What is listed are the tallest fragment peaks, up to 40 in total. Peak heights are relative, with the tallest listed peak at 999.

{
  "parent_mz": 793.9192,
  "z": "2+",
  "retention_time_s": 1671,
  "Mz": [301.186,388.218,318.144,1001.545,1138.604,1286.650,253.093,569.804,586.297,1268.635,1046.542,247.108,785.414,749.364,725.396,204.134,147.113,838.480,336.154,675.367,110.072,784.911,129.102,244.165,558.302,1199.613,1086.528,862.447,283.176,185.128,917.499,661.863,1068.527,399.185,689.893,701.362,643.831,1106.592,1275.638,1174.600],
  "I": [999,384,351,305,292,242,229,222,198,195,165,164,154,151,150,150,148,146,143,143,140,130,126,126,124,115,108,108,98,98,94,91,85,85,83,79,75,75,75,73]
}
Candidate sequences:
1. YTALHYLSHLSPGK [99%]
Mods: none | Chemical formula: C74H111N19O20 | Calculated mass: 1585.8253 Da | Matched intensity: 82% | Bond coverage: 11 of 13 | Source protein: Quinone oxidoreductase-like protein 1 (CRYZL1, O95825) | Protein positions: 133-146 | Protein's organism: Homo sapiens | Precursor neutral mass: 1585.824 Da
Peak assignments: {"immonium H": 110.072, "y1-18": 129.102, "y1": 147.113, "AL internal": 185.128, "y2": 204.134, "b2-18": 247.108, "y3-18": 283.176, "y3": 301.186, "b3-18": 318.144, "b3": 336.154, "y4": 388.218, "a5": 558.302, "y10^2": 569.804, "b5": 586.297, "b11^2": 643.831, "y12^2": 661.863, "y7": 725.396, "b6": 749.364, "precursor-18^2": 784.911, "precursor-17^2": 785.414, "y8": 838.480, "b7": 862.447, "y9": 1001.545, "b9-18": 1068.527, "b9": 1086.528, "y10": 1138.604, "b10": 1199.613, "b11-18": 1268.635, "b11": 1286.650}

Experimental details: Organism: Homo sapiens. Recorded for this sample: run type: fraction series; strain: Hep3B; material: cells; health: hepatocellular carcinoma; method: Q Exactive, data-dependent LC-MS/MS; fraction: fraction 18. The experiment used HCD for fragmentation.